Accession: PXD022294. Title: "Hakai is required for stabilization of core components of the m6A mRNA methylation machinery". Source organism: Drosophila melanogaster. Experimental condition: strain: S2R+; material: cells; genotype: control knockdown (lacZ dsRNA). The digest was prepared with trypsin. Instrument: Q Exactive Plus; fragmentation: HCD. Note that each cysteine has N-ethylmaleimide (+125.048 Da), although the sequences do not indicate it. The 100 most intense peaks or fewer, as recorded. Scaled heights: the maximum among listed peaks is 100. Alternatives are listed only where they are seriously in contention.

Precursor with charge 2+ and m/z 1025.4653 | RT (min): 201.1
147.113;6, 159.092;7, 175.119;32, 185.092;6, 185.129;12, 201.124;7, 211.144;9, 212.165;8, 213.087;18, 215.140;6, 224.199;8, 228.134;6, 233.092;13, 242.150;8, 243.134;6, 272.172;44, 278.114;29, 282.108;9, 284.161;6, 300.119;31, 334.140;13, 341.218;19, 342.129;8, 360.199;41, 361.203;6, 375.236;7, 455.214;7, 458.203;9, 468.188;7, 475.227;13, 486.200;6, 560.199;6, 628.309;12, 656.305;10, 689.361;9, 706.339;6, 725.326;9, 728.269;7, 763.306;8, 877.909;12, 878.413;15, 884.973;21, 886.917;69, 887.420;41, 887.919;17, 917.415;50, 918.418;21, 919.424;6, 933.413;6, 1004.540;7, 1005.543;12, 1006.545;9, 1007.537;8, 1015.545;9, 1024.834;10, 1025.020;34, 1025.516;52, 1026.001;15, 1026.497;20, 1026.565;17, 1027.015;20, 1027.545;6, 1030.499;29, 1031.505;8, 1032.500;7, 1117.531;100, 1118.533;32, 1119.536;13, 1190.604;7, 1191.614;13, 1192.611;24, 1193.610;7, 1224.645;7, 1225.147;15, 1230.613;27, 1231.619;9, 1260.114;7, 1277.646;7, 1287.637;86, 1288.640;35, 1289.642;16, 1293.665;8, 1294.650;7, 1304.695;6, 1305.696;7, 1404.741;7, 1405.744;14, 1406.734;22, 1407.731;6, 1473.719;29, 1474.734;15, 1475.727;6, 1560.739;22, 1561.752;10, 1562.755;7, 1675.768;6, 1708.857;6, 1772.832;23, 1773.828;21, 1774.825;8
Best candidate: YNPDSWGLSICTIDGQR
Est. probability: 0.99
Modifications: only the fixed ones
Formula: C89H132N24O30S
Calculated monoisotopic mass: 2048.9262 Da
Error: -4.9 ppm
Share of listed intensity explained: 61%
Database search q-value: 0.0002
Annotated peaks: 175.119 = y1 | 360.199 = y3 | 475.227 = y4 | 689.361 = y6 | 917.415 = y7 | 1030.499 = y8 | 1117.531 = y9 | 1230.613 = y10 | 1287.637 = y11 | 1473.719 = y12 | 1560.739 = y13 | 1675.768 = y14 | 1772.832 = y15 | 886.917 = y15²⁺ | 278.114 = b2 | 763.306 = b6 | 933.413 = b8 | 458.203 = y4-NH3 | 877.909 = y15-H2O²⁺ | 560.199 = b5-NH3 | 185.092 = internal-PD-CO | 201.124 = internal-LS | 213.087 = internal-PD | 215.140 = internal-TI | 282.108 = internal-PDS-H2O | 300.119 = internal-PDS | 486.200 = internal-PDSW | 656.305 = internal-PDSWGL | 159.092 = immonium W | 361.203 = y3 M+1 | 878.413 = y15-H2O²⁺ M+1 | 887.420 = y15²⁺ M+1 | 887.919 = y15²⁺ M+2 | 918.418 = y7 M+1 | 919.424 = y7 M+2 | 1031.505 = y8 M+1 | 1032.500 = y8 M+2 | 1118.533 = y9 M+1 | 1119.536 = y9 M+2 | 1231.619 = y10 M+1 | 1288.640 = y11 M+1 | 1289.642 = y11 M+2 | 1474.734 = y12 M+1 | 1475.727 = y12 M+2 | 1561.752 = y13 M+1 | 1562.755 = y13 M+2 | 1773.828 = y15 M+1 | 1774.825 = y15 M+2